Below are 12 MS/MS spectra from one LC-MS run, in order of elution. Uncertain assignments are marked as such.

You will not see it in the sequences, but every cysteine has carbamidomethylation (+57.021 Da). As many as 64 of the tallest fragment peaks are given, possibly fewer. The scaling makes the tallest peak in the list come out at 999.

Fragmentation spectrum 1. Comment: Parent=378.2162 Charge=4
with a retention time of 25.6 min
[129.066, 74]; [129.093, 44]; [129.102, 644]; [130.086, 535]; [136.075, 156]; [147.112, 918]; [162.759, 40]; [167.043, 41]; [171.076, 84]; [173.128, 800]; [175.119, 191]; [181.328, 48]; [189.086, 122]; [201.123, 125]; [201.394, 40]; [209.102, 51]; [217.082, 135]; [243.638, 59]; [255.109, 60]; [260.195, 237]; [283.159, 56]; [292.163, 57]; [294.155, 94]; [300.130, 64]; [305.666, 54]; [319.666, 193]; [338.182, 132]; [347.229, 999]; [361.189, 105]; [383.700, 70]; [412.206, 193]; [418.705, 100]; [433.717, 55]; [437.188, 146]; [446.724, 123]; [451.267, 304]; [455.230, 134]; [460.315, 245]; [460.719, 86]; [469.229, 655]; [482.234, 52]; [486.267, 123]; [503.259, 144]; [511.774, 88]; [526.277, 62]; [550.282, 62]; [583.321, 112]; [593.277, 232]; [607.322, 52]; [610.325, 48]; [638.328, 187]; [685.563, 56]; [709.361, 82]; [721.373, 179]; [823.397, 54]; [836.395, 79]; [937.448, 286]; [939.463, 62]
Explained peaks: 147.112 y1 +K | 260.195 y2 +L | 347.229 y3 +S | 460.315 y4 +I | 217.082 b2 +TD | 638.328 b6 | 319.666 b6++ | 709.361 b7 +A | 383.700 b8++ +G | 823.397 b9 +G | 412.206 b9++ | 937.448 b10 +N | 469.229 b10++ | 129.102 y1-H2O | 130.086 y1-NH3 | 460.719 b10-NH3++ | 189.086 a2 | 129.066 AG internal | 173.128 IS-CO internal | 201.123 IS internal | 209.102 HA internal | 294.155 GVH internal | 300.130 AGGN internal
Peptide matches:
1. TDKGVHAGGNLISLK 0.99
Modifications: none | Share of listed intensity explained: 67% | Protein match: tRNA pseudouridine synthase 1 (PUS1, Q12211) | Protein positions: 133-147 | Protein's organism: Saccharomyces cerevisiae

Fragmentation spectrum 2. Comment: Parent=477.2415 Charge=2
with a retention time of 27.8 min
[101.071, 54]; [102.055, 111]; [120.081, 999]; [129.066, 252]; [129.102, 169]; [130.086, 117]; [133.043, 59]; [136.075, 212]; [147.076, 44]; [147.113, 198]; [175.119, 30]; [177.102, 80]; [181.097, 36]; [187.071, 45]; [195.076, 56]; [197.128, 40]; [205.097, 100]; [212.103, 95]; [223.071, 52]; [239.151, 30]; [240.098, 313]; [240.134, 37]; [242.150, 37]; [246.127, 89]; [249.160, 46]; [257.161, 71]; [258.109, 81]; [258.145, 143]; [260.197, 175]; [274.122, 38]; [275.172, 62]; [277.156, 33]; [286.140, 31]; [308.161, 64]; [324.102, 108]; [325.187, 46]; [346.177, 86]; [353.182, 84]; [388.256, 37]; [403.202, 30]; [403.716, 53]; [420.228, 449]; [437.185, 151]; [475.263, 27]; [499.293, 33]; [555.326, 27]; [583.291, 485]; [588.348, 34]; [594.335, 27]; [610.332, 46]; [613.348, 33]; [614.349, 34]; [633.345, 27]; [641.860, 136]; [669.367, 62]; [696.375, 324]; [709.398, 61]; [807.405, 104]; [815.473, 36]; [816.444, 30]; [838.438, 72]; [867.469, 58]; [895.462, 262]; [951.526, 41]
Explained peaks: 147.113 y1 +K | 260.197 y2 +L | 420.228 y3 +C | 583.291 y4 +Y | 696.375 y5 +L | 258.109 b2 +EQ | 129.102 y1-H2O | 130.086 y1-NH3 | 403.202 y3-NH3 | 807.405 y6-NH3 | 240.098 b2-H2O | 353.182 b3-H2O | 102.055 a1 | 437.185 LYC internal | 101.071 immonium Q | 133.043 immonium C(cam) | 136.075 immonium Y
Peptide matches:
1. EQLYCLK 0.99
Modifications: only the fixed ones | Share of listed intensity explained: 44% | Protein match: C-4 methylsterol oxidase ERG25 (ERG25, P53045) | Protein positions: 97-103 | Protein's organism: Saccharomyces cerevisiae

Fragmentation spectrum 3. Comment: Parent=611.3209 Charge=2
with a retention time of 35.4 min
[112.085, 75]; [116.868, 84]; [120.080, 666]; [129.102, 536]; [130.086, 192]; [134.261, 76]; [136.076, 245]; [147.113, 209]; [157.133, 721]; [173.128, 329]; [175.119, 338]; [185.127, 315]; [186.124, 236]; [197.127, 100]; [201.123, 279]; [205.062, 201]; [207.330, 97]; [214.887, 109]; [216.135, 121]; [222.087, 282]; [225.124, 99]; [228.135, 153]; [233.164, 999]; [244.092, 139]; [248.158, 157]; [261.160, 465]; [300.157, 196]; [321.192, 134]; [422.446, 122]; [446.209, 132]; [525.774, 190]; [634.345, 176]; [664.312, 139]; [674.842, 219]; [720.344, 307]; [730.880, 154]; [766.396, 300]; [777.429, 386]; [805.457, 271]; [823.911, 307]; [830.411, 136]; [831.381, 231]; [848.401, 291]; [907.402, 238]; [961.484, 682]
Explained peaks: 147.113 y1 +K | 720.344 y6 | 848.401 y7 +Q | 961.484 y8 +I | 261.160 b2 +FI | 129.102 y1-H2O | 130.086 y1-NH3 | 831.381 y7-NH3 | 233.164 a2 | 120.080 immonium F
Peptide matches:
1. FIIQDSIEEK 0.90
Modifications: none | Share of listed intensity explained: 39% | Protein match: DNA repair protein RAD5 (RAD5, P32849) | Protein positions: 1125-1134 | Protein's organism: Saccharomyces cerevisiae

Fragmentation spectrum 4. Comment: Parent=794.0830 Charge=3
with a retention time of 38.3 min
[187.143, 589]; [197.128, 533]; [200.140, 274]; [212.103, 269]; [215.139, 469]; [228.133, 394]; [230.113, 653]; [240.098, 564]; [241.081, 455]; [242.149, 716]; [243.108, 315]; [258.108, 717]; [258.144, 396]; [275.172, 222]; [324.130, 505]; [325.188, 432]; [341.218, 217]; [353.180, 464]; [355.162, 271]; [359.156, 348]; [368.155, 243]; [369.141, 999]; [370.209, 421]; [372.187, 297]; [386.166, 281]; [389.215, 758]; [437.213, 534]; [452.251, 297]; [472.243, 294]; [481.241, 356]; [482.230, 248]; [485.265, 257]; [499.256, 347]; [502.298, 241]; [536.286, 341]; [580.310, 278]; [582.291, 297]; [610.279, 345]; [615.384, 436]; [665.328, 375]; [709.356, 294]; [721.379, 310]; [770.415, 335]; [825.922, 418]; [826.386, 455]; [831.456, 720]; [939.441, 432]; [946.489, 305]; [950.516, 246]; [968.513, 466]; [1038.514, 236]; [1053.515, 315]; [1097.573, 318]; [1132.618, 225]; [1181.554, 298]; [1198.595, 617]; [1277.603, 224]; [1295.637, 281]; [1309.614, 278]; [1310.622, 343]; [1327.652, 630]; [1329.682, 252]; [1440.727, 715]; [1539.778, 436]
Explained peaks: 275.172 y2 +QK | 389.215 y3 +N | 502.298 y4 +L | 615.384 y5 +L | 831.456 y7 +SE | 968.513 y8 +H | 1097.573 y9 +E | 1198.595 y10 +T | 1327.652 y11 +E | 1440.727 y12 +L | 1539.778 y13 +V | 770.415 y13++ | 215.139 b2 +LT | 472.243 b4 +QE | 258.144 y2-NH3 | 372.187 y3-NH3 | 485.265 y4-NH3 | 950.516 y8-H2O | 1309.614 y11-H2O | 1310.622 y11-NH3 | 825.922 y14-NH3++ | 946.489 y16-NH3++ | 197.128 b2-H2O | 325.188 b3-H2O | 582.291 b5-H2O | 187.143 a2 | 200.140 QV-CO internal | 212.103 TQ-H2O internal | 228.133 QV internal | 230.113 TQ internal | 240.098 QE-H2O internal | 242.149 QL internal | 243.108 NQ internal | 258.108 QE internal | 341.218 LQV internal | 359.156 TQE internal | 368.155 TEH internal | 370.209 QLQ internal | 386.166 QEQ internal
Peptide matches:
1. LTQEQLQVLETEHSELLNQK 0.99
Modifications: none | Share of listed intensity explained: 64% | Protein match: Syntaxin UFE1 (UFE1, P41834) | Protein positions: 239-258 | Protein's organism: Saccharomyces cerevisiae

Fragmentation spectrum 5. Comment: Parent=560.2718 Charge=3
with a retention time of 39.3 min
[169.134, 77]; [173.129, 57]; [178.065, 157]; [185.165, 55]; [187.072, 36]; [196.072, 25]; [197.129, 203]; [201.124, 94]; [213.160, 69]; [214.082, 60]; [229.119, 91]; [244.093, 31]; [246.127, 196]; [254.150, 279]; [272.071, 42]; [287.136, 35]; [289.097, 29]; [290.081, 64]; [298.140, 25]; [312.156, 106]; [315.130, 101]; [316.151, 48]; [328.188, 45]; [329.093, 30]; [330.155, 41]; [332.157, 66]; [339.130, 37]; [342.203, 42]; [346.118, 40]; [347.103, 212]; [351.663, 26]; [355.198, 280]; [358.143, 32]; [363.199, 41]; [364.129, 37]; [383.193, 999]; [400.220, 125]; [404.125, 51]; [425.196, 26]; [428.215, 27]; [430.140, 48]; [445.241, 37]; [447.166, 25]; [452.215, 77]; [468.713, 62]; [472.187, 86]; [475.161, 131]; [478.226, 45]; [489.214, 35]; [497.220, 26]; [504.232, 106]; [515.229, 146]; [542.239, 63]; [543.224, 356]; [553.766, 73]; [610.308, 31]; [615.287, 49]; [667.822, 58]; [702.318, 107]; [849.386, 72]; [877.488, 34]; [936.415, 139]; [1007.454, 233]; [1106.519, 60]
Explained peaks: 363.199 y3 +STR | 478.226 y4 +D | 615.287 y5 +H | 702.318 y6 +S | 351.663 y6++ | 849.386 y7 +F | 425.196 y7++ | 936.415 y8 +S | 468.713 y8++ | 1007.454 y9 +A | 504.232 y9++ | 1106.519 y10 +V | 553.766 y10++ | 610.308 y11++ +L | 667.822 y12++ +D | 214.082 b3-H2O
Peptide matches:
1. GSSLDLVASFSHDSTR 0.99
Modifications: none | Share of listed intensity explained: 19% | Protein match: U3 small nucleolar RNA-associated protein 9 (UTP9, P38882) | Protein positions: 2-17 | Protein's organism: Saccharomyces cerevisiae

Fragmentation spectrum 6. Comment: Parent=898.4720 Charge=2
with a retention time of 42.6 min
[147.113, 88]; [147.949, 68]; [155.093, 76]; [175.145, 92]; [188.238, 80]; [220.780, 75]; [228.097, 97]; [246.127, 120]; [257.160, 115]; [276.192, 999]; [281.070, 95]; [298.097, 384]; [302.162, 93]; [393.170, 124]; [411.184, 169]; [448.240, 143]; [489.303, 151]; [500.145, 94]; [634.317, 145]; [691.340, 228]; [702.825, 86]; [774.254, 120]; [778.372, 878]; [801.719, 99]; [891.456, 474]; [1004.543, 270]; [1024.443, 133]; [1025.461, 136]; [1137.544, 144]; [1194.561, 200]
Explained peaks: 147.113 y1 +K | 489.303 y4 +TLQ | 298.097 b2 +HC | 411.184 b3 +L | 1024.443 b9 | 1137.544 b10 +I | 1194.561 b11 +G | 257.160 y2-H2O | 393.170 b3-H2O
Peptide matches:
1. HCLVNGLDDIGITLQK 0.90
Modifications: only the fixed ones | Share of listed intensity explained: 25% | Protein match: 3-isopropylmalate dehydratase (LEU1, P07264) | Protein positions: 717-732 | Protein's organism: Saccharomyces cerevisiae

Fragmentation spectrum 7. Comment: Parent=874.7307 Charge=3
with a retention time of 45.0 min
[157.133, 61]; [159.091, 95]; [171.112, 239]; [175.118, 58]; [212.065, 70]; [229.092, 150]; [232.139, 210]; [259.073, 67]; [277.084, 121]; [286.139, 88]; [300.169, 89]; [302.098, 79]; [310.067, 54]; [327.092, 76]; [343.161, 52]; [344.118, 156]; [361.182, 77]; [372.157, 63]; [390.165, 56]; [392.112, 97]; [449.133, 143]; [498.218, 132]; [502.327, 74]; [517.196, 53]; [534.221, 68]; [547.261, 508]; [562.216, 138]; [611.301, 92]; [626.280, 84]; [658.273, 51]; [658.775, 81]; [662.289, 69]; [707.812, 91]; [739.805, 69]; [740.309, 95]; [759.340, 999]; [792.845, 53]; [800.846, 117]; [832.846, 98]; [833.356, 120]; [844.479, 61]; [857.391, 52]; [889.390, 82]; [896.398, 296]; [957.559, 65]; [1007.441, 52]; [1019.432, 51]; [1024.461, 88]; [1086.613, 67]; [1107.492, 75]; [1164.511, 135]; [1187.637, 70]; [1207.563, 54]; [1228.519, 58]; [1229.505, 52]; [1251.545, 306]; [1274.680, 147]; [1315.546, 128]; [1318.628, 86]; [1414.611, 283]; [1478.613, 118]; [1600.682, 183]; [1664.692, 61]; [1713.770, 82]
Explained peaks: 175.118 y1 +R | 232.139 y2 +G | 361.182 y3 +E | 547.261 y4 +W | 662.289 y5 +D | 759.340 y6 +P | 896.398 y7 +H | 1024.461 y8 +Q | 1228.519 y10 +GM[+15.9949] | 1315.546 y11 +S | 658.273 y11++ | 1478.613 y12 +Y | 739.805 y12++ | 1664.692 y13 +W | 832.846 y13++ | 889.390 y14++ +L | 1019.432 y16++ +M[+15.9949]I | 171.112 b2 +VA | 1007.441 y8-NH3 | 1107.492 y9-CH4SO | 1164.511 y10-CH4SO | 1251.545 y11-CH4SO | 626.280 y11-CH4SO++ | 1414.611 y12-CH4SO | 707.812 y12-CH4SO++ | 1600.682 y13-CH4SO | 800.846 y13-CH4SO++ | 1713.770 y14-CH4SO | 857.391 y14-CH4SO++ | 259.073 EM[+15.9949]-H2O internal | 277.084 EM[+15.9949] internal | 286.139 IGD internal | 300.169 LW internal | 302.098 GDE internal | 372.157 EM[+15.9949]I-H2O internal | 390.165 EM[+15.9949]I internal | 392.112 DEM[+15.9949] internal | 449.133 GDEM[+15.9949] internal | 159.091 immonium W | 658.775 y11++ 13C | 740.309 y12++ 13C
Peptide matches:
1. VAIGDEM[+15.9949]ILWYSGM[+15.9949]QHPDWEGR 0.99
Modifications: oxidation on M7 and oxidation on M14 | Share of listed intensity explained: 75% | Protein match: ATP-dependent helicase NAM7 (NAM7, P30771) | Protein positions: 293-314 | Protein's organism: Saccharomyces cerevisiae

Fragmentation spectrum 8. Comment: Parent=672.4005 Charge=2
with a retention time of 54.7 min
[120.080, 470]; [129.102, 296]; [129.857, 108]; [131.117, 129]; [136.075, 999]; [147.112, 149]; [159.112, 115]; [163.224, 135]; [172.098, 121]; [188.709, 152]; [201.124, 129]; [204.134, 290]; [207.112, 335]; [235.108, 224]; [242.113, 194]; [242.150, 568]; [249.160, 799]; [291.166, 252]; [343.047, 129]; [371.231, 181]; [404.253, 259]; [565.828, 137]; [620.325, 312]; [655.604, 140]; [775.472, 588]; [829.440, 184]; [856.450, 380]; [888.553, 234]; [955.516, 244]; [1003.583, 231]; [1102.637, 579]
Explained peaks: 147.112 y1 +K | 775.472 y7 | 888.553 y8 +L | 1003.583 y9 +D | 1102.637 y10 +V | 242.150 b2 +LQ | 129.102 y1-H2O | 120.080 immonium F
Peptide matches:
1. LQVDLPLGTIFK 0.90
Modifications: none | Share of listed intensity explained: 34% | Protein match: L-2-aminoadipate reductase (LYS2, P07702) | Protein positions: 894-905 | Protein's organism: Saccharomyces cerevisiae

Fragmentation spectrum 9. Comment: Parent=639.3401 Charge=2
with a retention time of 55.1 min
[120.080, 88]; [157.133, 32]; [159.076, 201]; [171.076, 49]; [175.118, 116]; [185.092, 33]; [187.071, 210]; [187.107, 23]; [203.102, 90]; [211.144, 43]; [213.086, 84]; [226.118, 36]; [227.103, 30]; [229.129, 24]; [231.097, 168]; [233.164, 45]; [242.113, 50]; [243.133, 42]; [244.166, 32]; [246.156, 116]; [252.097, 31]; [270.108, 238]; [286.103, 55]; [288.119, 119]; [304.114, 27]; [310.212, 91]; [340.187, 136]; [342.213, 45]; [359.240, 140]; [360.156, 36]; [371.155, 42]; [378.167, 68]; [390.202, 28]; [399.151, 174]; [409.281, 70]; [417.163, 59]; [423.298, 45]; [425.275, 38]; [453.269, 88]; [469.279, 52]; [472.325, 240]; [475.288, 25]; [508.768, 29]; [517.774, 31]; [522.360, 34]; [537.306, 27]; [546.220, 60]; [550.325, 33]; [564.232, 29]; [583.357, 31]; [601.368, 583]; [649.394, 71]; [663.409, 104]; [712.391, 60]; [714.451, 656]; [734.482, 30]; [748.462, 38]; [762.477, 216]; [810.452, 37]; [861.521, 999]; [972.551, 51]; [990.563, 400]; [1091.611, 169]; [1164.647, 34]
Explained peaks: 175.118 y1 +R | 246.156 y2 +A | 359.240 y3 +L | 472.325 y4 +I | 601.368 y5 +E | 714.451 y6 +I | 861.521 y7 +F | 990.563 y8 +E | 1091.611 y9 +T | 187.071 b2 +DA | 288.119 b3 +T | 417.163 b4 +E | 564.232 b5 +F | 229.129 y2-NH3 | 342.213 y3-NH3 | 583.357 y5-H2O | 972.551 y8-H2O | 537.306 y9-H2O++ | 270.108 b3-H2O | 399.151 b4-H2O | 546.220 b5-H2O | 159.076 a2 | 203.102 TE-CO internal | 213.086 TE-H2O internal | 231.097 TE internal | 243.133 IE internal | 360.156 TEF-H2O internal | 378.167 TEF internal | 390.202 EFI internal | 120.080 immonium F
Peptide matches:
1. DATEFIEILAR 0.99
Modifications: none | Share of listed intensity explained: 75% | Protein match: Nucleolar GTP-binding protein 2 (NOG2, P53742) | Protein positions: 423-433 | Protein's organism: Saccharomyces cerevisiae

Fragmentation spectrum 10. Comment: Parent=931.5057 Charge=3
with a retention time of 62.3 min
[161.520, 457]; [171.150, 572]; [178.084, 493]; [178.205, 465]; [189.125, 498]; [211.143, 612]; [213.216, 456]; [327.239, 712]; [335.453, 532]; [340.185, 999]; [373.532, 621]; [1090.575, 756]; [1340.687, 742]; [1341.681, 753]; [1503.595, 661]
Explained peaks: 1090.575 y9 | 1340.687 y11 +SY | 171.150 a2 | 340.185 PEI internal | 1341.681 y11 13C
Peptide matches:
1. VVGVILPILYDNGVSYPEIQALYEK 0.60

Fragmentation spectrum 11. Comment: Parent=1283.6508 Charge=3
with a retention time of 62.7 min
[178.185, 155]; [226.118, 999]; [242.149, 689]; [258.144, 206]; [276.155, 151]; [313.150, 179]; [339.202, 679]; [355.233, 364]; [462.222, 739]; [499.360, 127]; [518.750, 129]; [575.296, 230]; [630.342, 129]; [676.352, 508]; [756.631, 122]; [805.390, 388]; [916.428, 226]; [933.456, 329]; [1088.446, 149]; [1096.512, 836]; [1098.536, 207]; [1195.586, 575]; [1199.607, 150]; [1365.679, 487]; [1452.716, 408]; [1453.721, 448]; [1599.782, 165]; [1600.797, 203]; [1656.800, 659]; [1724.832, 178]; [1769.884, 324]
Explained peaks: 276.155 y2 +EK | 462.222 y4 +GE | 575.296 y5 +I | 676.352 y6 +T | 805.390 y7 +E | 933.456 y8 +Q | 1096.512 y9 +Y | 1195.586 y10 +V | 1365.679 y12 +GL | 1452.716 y13 +S | 1599.782 y14 +F | 1656.800 y15 +G | 1769.884 y16 +L | 242.149 b2 +LQ | 355.233 b3 +L | 258.144 y2-H2O | 916.428 y8-NH3 | 1724.832 b17-NH3 | 226.118 PQ internal | 313.150 SPQ internal | 339.202 PQI internal | 1453.721 y13 13C | 1600.797 y14 13C
Peptide matches:
1. LQLVTGGEAQNSVEDLSPQILGFSGLVYQETIGEEK 0.90
Modifications: none | Share of listed intensity explained: 90% | Protein match: T-complex protein 1 subunit zeta (CCT6, P39079) | Protein positions: 328-363 | Protein's organism: Saccharomyces cerevisiae

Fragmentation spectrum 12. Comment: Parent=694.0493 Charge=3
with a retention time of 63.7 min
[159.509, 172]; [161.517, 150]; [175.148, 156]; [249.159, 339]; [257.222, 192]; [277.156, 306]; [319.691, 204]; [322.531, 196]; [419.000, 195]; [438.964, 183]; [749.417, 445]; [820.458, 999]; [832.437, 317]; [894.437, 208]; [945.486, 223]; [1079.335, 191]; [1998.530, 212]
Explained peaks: 749.417 y7 | 820.458 y8 +A | 277.156 b2 +LY | 945.486 b8 | 249.159 a2
Peptide matches:
1. LYVQEQALTTIAFIAEAAK 0.60

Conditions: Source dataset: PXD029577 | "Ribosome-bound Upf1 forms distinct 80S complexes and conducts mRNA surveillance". The sample is from Saccharomyces cerevisiae. Experimental condition: method: Orbitrap Fusion Lumos, C-terminal FLAG tag dataset. Protein digestion was performed with trypsin.